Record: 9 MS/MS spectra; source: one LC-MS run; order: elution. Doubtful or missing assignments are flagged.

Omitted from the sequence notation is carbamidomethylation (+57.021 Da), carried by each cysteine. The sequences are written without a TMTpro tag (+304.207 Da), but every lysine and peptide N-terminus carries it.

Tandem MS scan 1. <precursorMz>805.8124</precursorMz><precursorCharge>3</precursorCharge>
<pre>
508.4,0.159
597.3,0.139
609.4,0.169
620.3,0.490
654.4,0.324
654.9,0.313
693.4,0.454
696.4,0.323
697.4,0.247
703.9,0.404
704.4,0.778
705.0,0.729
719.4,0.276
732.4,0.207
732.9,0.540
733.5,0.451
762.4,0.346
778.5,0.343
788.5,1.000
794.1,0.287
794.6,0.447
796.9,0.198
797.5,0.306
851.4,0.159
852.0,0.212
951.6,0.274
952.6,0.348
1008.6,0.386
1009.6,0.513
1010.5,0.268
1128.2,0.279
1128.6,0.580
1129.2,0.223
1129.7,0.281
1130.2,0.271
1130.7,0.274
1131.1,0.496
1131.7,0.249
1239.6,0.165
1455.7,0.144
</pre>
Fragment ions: y2 = 508.4; y3 = 609.4; y4 = 696.4; y7 = 951.6; y8 = 1008.6; b5^2+ = 597.3; b6^2+ = 654.4; b7^2+ = 703.9; b8^2+ = 732.9; b11-H2O^2+ or b11-NH3^2+ = 851.4
Peptide call: KLQTNNVGPSASTGK at M+1, highly likely
Monoisotopic mass: 2413.4111 Da
Backbone bonds with an ion: 7 of 14
Protein: Ferric iron ABC transporter, iron-binding protein (KY5_2996c, A0A291Q9A5)

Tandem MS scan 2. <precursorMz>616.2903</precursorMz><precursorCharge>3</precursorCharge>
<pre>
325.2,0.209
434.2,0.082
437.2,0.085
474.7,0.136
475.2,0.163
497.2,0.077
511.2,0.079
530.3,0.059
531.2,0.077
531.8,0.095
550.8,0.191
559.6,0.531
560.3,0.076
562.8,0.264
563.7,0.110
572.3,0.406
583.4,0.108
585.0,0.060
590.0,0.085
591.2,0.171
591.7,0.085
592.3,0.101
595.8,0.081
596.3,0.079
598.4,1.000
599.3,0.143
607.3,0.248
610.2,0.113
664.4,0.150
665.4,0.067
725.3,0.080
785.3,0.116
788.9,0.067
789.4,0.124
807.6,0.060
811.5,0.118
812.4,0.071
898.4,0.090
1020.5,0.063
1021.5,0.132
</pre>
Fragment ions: y8 = 785.3; y9 = 898.4; y11^2+ = 591.7; b1 = 434.2; b3 = 664.4; b4 = 811.5; b5^2+ = 474.7; b6^2+ = 531.2; b7^2+ = 595.8; b11^2+ = 789.4; b12^3+ = 572.3; p-H2O^3+ = 610.2; b3 13C = 665.4; b4 13C = 812.4
Peptide call: ETEFHLEEEAGHGG at M+1, highly likely
Monoisotopic mass: 1844.8502 Da
Backbone bonds with an ion: 8 of 13
Protein: Mg/Co/Ni transporter MgtE / CBS domain (KY5_5261c, A0A291QEZ2)

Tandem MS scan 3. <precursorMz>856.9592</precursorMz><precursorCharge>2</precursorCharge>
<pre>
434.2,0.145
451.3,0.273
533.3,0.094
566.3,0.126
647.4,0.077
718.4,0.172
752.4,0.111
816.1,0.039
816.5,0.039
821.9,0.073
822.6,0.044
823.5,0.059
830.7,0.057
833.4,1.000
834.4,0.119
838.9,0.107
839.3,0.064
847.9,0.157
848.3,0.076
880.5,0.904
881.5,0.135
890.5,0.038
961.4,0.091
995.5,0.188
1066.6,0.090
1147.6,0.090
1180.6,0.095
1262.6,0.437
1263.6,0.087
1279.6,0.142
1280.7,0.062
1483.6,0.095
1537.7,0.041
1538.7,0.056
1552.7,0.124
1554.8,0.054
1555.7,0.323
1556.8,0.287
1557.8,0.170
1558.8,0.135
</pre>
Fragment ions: y1 = 451.3; y2 = 566.3; y3 = 752.4; y4 = 823.5; y5 = 880.5; y6 = 995.5; y7 = 1066.6; y8 = 1180.6; y9 = 1279.6; b1 = 434.2; b2 = 533.3; b3 = 647.4; b4 = 718.4; b5 = 833.4; b6 = 890.5; b7 = 961.4; b8 = 1147.6; b9 = 1262.6; b5-NH3 = 816.5; p-H2O^2+ = 847.9; b5 13C = 834.4; y5 13C = 881.5; b9 13C = 1263.6; y9 13C = 1280.7
Peptide call: EVNAN[+0.9840]GAWDK, almost certain
Monoisotopic mass: 1711.9026 Da
Backbone bonds with an ion: 9 of 9
Protein: SD-repeat containing protein B domain-containing protein (KY5_0206c, A0A291Q152)

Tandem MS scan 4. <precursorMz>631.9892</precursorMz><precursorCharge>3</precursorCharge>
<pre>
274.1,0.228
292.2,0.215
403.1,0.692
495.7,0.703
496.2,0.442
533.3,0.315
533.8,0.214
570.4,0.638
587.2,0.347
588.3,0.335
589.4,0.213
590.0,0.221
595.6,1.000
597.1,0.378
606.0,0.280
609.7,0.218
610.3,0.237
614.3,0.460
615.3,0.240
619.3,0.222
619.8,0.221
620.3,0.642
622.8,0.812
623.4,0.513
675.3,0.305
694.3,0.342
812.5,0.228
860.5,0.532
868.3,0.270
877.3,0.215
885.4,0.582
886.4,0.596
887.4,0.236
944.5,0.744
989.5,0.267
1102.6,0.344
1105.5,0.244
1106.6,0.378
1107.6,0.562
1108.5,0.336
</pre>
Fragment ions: y8 = 885.4; b7^2+ = 533.3; y8-NH3 = 868.3; b5-H2O = 877.3; b9-H2O^2+ = 609.7
Peptide call: ESLCTLGNGYFATR at M+1, about even

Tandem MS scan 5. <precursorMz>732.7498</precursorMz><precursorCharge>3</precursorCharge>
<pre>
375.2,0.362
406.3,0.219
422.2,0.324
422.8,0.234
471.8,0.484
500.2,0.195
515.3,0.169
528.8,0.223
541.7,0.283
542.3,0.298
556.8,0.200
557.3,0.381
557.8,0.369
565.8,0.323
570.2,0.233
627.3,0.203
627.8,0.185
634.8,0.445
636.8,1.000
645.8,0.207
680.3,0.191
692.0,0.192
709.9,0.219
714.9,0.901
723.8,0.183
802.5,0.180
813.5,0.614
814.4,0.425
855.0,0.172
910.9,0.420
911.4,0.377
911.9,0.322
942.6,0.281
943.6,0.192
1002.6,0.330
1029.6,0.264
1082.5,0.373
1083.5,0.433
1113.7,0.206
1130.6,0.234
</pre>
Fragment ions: y3 = 375.2; y7 = 813.5; y10 = 1082.5; y10^2+ = 541.7; y11^2+ = 570.2; y13^2+ = 627.3; b1 = 406.3; b7 = 942.6; b9^2+ = 528.8; b10 = 1113.7; b10^2+ = 557.3; b12^2+ = 634.8; b13^2+ = 692.0; b17^2+ = 910.9; b7 13C = 943.6
Peptide call: TPGVALVGGGPGDPDLITVR at M+1, highly likely
Monoisotopic mass: 2194.2282 Da
Backbone bonds with an ion: 7 of 19
Protein: Siroheme synthase (KY5_1339c, A0A291Q4C4)

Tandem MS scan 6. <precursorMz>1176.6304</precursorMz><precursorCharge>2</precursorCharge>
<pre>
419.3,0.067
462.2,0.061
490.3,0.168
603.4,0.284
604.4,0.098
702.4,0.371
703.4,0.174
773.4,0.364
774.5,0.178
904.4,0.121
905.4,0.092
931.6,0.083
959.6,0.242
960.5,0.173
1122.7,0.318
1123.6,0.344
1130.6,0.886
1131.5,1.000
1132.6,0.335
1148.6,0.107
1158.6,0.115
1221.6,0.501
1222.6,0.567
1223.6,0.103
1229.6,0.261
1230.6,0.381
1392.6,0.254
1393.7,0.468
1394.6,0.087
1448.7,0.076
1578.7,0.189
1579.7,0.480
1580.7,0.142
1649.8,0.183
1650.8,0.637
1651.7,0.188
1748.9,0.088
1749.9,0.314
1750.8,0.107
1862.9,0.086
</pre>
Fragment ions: y9 = 904.4; y11 = 1130.6; y12 = 1229.6; y13 = 1392.6; y14 = 1578.7; y15 = 1649.8; y16 = 1748.9; b3 = 490.3; b4 = 603.4; b5 = 702.4; b6 = 773.4; b7 = 959.6; b8 = 1122.7; b9 = 1221.6; a3 = 462.2; a7 or y17^2+ = 931.6; b4 13C = 604.4; b5 13C = 703.4; b6 13C = 774.5; b7 13C = 960.5
Peptide call: GGAIVAWYVPEGAAANTPFR at M+1, highly likely
Monoisotopic mass: 2350.2395 Da
Backbone bonds with an ion: 8 of 19
Protein: Probable M18 family aminopeptidase 2 (apeB, A0A291QBS8)

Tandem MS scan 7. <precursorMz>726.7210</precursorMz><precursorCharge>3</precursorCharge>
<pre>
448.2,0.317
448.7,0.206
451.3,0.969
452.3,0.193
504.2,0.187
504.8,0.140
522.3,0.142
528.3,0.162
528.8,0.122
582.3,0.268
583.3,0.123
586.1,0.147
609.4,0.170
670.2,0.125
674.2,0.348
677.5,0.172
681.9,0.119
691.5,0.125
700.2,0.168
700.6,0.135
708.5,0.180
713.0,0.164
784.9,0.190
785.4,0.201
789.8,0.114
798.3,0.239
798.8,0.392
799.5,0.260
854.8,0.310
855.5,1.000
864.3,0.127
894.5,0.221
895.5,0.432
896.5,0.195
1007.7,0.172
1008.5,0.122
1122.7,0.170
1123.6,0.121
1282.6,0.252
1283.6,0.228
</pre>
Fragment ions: y1 = 451.3; y2 = 582.3; y5 = 895.5; y5^2+ = 448.2; y6^2+ = 528.3; y7^2+ = 586.1; b5 = 894.5; b6 = 1007.7; b6^2+ = 504.2; b7 = 1122.7; b8 = 1282.6; b11^2+ = 798.8; b12-H2O^2+ = 854.8; y1 13C = 452.3; y2 13C = 583.3; y5 13C = 896.5; b6 13C = 1008.5; b7 13C = 1123.6
Peptide call: LTDFIIDCPDTMK at M+1, almost certain
Monoisotopic mass: 2176.1405 Da
Backbone bonds with an ion: 6 of 12
Protein: Glyoxalase-like domain-containing protein (KY5_7568, A0A291QM45)

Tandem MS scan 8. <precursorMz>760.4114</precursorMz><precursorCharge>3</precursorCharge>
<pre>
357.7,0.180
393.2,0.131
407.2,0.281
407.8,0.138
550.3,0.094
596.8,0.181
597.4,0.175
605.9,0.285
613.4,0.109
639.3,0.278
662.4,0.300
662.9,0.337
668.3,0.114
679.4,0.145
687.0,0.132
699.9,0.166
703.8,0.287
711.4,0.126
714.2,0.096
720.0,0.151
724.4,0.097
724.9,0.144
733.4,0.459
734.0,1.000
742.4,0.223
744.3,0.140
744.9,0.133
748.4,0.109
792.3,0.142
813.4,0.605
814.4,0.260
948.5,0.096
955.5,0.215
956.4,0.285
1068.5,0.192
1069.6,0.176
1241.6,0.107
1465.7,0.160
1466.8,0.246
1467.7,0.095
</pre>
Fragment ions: y4 = 550.3; y5 = 679.4; y6 = 792.3; y7 = 955.5; y8 = 1068.5; y12 = 1465.7; y12^2+ = 733.4; b4 = 714.2; b4^2+ = 357.7; b5 = 813.4; b5^2+ = 407.2; b9^2+ = 605.9; b10^2+ = 662.9; b11^2+ = 744.3; y12-H2O^2+ = 724.4; b9-H2O^2+ = 596.8; b5 13C = 814.4
Peptide call: HASNVPQTALYLEDLFR at M+1, highly likely
Monoisotopic mass: 2277.2078 Da
Backbone bonds with an ion: 7 of 16
Protein: Succinate-semialdehyde dehydrogenase [NAD], Succinate-semialdehyde dehydrogenase [NAD(P)+] (KY5_7320c, A0A291QL97)

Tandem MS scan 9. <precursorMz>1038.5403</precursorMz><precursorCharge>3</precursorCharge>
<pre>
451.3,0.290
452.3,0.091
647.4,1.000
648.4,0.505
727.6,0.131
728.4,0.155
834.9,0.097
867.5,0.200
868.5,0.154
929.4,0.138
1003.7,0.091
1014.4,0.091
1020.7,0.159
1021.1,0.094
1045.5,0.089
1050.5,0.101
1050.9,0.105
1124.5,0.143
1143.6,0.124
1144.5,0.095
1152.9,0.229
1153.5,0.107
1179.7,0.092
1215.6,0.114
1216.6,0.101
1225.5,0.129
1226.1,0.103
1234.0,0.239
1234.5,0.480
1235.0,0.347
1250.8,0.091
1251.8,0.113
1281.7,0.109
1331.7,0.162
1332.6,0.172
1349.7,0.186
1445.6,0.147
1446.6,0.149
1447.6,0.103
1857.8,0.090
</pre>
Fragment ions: y1 = 451.3; y3 = 647.4; y5 = 867.5; y7 = 1143.6; y12^2+ = 834.9; b6 = 1045.5; b8 = 1215.6; b10 = 1445.6; b16^2+ = 1050.5; b19^2+ = 1234.0; b21^2+ = 1331.7; y1 13C = 452.3; y3 13C = 648.4; y7 13C = 1144.5; b8 13C = 1216.6; b10 13C = 1446.6
Peptide call: DPYTTYGLDDPSLLNEFGYPVK at M+1, highly likely; alternatively DPYTTYGLDDPSLLN[+0.9840]EFGYPVK, less likely
Deamidation and a 13C precursor both add about 1 Da.
Monoisotopic mass: 3111.5938 Da
Backbone bonds with an ion: 8 of 21
Protein: Oligopeptide transport system permease protein OppC (KY5_5223c, A0A291QEV3)

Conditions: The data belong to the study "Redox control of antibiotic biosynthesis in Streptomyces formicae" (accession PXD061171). Taxonomy: Streptomyces formicae. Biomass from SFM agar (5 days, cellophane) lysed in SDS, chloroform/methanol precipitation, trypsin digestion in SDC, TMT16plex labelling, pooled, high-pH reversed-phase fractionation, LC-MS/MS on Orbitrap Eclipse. Experimental condition: material: whole-cell biomass; medium: SFM agar; time: 5 days growth. The protease here was trypsin. Spectra from Orbitrap Eclipse, fragmentation method CID. Fragment m/z values are accurate only to about 0.5.